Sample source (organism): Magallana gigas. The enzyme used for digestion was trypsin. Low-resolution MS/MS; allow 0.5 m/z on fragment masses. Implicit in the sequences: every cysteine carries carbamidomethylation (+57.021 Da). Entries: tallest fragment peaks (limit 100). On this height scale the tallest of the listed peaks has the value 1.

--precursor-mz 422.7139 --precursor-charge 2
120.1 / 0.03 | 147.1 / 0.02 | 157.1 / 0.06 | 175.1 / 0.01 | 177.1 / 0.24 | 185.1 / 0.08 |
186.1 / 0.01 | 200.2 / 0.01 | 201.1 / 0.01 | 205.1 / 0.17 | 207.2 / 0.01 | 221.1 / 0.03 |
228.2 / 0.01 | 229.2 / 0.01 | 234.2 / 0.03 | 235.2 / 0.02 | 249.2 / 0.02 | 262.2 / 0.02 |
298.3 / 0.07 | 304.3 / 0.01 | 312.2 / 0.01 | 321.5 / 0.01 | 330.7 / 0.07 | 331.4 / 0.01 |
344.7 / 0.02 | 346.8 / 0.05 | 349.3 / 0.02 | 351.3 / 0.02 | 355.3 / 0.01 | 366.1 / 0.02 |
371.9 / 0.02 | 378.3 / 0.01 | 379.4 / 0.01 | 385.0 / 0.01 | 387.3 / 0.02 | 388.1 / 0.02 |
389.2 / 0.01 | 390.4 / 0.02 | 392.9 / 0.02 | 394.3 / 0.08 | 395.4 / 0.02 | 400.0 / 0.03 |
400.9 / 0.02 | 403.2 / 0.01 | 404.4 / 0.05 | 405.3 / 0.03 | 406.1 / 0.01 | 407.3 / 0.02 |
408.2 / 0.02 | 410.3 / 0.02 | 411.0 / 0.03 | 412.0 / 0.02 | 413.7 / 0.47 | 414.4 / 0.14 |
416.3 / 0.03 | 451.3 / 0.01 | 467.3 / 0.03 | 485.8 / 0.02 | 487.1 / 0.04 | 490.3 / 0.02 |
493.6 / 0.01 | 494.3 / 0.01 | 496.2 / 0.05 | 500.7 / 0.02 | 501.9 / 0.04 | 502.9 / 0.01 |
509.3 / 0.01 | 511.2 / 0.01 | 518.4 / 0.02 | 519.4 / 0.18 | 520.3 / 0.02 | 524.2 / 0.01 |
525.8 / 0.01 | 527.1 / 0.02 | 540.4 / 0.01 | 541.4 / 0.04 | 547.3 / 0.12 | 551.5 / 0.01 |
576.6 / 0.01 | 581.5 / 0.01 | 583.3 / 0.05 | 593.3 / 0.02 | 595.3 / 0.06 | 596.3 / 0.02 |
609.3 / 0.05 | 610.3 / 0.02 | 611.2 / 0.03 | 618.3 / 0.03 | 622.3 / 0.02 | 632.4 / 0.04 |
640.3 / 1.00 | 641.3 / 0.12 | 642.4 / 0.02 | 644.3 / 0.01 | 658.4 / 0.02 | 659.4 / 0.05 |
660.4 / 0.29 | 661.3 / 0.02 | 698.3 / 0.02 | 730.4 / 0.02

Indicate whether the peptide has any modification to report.
No modifications to list.

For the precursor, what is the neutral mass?
843.413 Da, from (m/z − 1.00728) × 2.

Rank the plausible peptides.
1) GFGSYVSK, very strong

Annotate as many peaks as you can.
y6+ at 640.3 | p-H2O++ at 413.7 | a2+ at 177.1 | b2+ at 205.1 | y6+ M+1 at 641.3 | y7++ at 394.3 | y4+ at 496.2 | b6+ at 611.2 | imm F at 120.1 | b4+ at 349.3 | y6-H2O+ at 622.3 | b3+ at 262.2

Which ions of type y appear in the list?
y4, y6 and y7.

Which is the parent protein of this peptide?
Integrin alpha first immunoglubulin-like domain-containing protein (A0A8W8MEH1), residues 406 to 413 (not unique: other genes encoding it, 2).

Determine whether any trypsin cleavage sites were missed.
There are none.

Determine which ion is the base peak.
The peak at m/z 640.3 is assigned to y6+, which represents the last 6 residues (GSYVSK), charge 1+.